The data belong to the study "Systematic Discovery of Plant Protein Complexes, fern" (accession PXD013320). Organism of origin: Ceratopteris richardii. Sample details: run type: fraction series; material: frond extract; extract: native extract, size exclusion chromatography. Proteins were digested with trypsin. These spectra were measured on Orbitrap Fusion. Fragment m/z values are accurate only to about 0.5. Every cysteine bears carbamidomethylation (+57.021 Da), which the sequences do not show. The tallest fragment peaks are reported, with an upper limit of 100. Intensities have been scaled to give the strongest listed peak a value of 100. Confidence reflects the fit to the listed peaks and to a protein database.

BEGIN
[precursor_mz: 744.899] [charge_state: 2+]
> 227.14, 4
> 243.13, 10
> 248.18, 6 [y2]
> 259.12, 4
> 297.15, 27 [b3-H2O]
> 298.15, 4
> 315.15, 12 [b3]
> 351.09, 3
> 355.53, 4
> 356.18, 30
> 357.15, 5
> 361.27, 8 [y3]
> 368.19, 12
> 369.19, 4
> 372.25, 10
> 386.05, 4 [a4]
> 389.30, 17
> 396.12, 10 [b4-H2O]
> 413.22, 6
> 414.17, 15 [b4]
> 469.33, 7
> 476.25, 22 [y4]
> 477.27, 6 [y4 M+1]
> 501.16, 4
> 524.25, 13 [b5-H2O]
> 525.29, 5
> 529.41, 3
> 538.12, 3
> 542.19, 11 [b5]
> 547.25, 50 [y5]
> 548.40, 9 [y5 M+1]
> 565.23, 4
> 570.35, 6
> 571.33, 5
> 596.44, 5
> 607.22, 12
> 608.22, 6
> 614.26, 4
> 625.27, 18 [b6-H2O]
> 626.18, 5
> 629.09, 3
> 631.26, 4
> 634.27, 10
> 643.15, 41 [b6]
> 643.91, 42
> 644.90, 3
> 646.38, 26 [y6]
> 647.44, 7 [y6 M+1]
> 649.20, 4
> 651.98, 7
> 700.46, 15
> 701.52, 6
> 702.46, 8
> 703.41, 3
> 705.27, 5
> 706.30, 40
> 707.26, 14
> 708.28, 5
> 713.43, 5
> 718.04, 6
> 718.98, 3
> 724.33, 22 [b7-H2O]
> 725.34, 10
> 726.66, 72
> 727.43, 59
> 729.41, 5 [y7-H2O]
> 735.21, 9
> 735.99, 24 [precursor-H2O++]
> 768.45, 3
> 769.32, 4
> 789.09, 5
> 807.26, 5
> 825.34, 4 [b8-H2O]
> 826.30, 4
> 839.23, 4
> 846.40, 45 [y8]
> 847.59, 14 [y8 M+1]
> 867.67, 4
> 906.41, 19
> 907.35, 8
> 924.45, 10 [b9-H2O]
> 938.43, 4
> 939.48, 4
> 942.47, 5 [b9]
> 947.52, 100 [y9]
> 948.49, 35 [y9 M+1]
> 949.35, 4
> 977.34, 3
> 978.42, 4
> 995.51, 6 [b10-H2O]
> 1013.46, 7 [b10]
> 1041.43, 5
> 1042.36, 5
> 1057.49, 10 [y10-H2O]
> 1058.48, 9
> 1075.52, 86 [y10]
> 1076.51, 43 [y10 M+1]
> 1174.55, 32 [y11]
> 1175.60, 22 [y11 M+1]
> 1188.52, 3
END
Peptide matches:
#1 EGQVQTVTVADLTK: 99%
Modified residues: none | Formula: C63H109N17O24 | Calculated monoisotopic mass: 1487.7831 Da | Bond coverage: 9 of 13 | Measured neutral mass: 1487.783 Da | Stretches of unproven order: E1-Q3, V7-T8, T13-K14